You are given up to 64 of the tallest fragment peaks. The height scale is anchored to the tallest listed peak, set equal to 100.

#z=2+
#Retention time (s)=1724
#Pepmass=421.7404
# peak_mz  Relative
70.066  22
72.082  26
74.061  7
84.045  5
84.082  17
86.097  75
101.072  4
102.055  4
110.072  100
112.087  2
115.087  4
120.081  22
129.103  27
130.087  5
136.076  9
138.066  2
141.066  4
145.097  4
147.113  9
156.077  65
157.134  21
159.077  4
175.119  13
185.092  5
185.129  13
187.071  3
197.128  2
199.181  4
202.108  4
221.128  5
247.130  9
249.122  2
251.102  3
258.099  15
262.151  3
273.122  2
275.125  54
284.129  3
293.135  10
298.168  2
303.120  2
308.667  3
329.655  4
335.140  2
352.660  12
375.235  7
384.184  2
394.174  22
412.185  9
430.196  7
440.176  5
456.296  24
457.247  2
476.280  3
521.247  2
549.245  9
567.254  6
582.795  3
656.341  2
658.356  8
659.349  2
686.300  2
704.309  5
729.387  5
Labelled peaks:
86.097 imm L/I
456.296 y4
70.066 imm P
157.134 a2
185.129 b2
175.119 y1
658.356 y6
729.387 y7
112.087 imm R-NH3
Suggested sequence: LASDPALR, probability 95%
Calculated monoisotopic mass: 841.4658 Da | Mass error: +0.6 ppm | Bond coverage: 4 of 7 | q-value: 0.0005 | Protein: Bcl-2-like protein 12 (BCL2L12, Q9HB09) | Location: 144-151 | Taxon: Homo sapiens | Measured neutral mass: 841.466 Da

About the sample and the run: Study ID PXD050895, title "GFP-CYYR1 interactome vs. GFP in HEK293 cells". Organism: Homo sapiens. Sample details: strain: HEK293; material: cell lysate; extract: GFP-Trap affinity pull-down. Digestion was done with trypsin. Spectra from Q Exactive HF-X, fragmentation method HCD.